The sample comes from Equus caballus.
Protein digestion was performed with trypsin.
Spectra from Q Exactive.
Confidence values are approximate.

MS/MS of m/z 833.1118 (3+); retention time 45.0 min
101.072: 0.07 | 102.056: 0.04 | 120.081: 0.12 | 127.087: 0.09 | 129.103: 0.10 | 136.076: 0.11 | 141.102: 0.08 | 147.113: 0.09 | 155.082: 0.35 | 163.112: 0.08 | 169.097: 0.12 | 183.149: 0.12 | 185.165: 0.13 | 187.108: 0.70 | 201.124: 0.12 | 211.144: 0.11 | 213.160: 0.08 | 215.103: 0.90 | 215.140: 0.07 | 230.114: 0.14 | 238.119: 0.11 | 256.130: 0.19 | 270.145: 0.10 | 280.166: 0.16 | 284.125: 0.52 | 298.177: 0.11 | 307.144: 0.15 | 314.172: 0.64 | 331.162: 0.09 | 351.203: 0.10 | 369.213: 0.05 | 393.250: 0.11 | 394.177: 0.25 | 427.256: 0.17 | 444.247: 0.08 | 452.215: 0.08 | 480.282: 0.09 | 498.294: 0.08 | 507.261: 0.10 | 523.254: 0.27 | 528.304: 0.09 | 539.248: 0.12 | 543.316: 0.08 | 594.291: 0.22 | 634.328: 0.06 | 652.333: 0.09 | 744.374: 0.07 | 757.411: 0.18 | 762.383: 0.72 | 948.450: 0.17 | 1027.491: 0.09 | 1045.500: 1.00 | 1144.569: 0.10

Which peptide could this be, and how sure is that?
DVVLTQTPLSLSVVPGEPASISC(cam)K [high]

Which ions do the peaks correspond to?
* 101.07 = immonium Q
* 102.06 = immonium E
* 127.09 = int PG-CO
* 129.10 = y1-H2O
* 141.10 = int PA-CO
* 147.11 = y1
* 155.08 = int PG
* 169.10 = int PA
* 183.15 = int PL-CO
* 185.17 = int VL-CO
* 187.11 = a2
* 201.12 = int LS
* 211.14 = int PL
* 213.16 = int VL
* 215.10 = b2
* 215.14 = int LT
* 230.11 = int TQ
* 238.12 = int PAS-H2O
* 256.13 = int PAS
* 280.17 = int PLS-H2O
* 284.13 = int PGE
* 298.18 = int PLS
* 307.14 = y2
* 314.17 = b3
* 331.16 = int TQT
* 369.21 = int PASI
* 394.18 = y3
* 427.26 = b4
* 444.25 = int LTQT
* 452.22 = int PGEPA
* 498.29 = int PLSLS
* 507.26 = y4
* 523.25 = y10++
* 528.30 = b5
* 539.25 = int PGEPAS
* 594.29 = y5
* 744.37 = y7-H2O
* 757.41 = b7
* 762.38 = y7
* 948.45 = y9
* 1027.49 = y10-H2O
* 1045.50 = y10
* 1144.57 = y11

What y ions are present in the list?
y1, y2, y3, y4, y5, y7, y9, y10 and y11.

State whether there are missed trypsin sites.
Missed sites: 0.

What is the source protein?
Ig-like domain-containing protein (A0A3Q2HG43), residues 1 to 24.

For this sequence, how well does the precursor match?
The calculated m/z is 833.1121, so the error is -0.4 ppm.